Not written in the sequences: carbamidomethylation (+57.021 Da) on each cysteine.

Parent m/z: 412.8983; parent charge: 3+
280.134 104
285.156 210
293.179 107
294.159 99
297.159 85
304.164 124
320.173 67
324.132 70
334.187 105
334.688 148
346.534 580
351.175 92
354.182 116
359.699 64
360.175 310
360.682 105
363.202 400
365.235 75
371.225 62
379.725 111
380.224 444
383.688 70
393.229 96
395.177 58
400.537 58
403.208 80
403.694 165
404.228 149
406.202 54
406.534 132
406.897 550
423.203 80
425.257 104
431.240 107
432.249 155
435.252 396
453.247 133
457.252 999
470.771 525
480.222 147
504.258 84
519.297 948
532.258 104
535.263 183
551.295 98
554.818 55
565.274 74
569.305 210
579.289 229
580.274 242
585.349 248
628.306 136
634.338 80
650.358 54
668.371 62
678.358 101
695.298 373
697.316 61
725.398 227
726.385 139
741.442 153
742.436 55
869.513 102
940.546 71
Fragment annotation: 280.134: b3-NH3, 285.156: internal GAGV, 293.179: y5++, 297.159: b3, 346.534: y11+++, 351.175: b4-NH3, 354.182: internal PAGAG, 371.225: y7++, 406.897: precursor-H2O+++, 435.252: y9++, 453.247: internal PAGAGV, 457.252: y4, 470.771: y10++, 519.297: y11++, 535.263: b7-H2O, 554.818: y12++, 585.349: y5, 634.338: b8-H2O, 741.442: y7, 869.513: y9, 940.546: y10
Suggested sequence: QAPAGAGVKPGQR
Est. probability: 99%
Alternative assignments: n/a
Mods: none
Calculated mass: 1235.6735 Da
Intensity explained: 50%
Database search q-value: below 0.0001
Precursor neutral mass: 1235.673 Da

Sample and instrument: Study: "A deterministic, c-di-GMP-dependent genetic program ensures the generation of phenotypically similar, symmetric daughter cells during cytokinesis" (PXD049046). The material is from Myxococcus xanthus. Conditions of this sample: material: cells; treatment: biotin 100 µM and cephalexin 35 µg/ml; time: 4 h; medium: 1% CTT liquid medium; extract: streptavidin enrichment of biotinylated proteins, on-bead tryptic digest. The proteins underwent trypsin digestion. Fragment spectra were generated by HCD and measured on Orbitrap Exploris 480.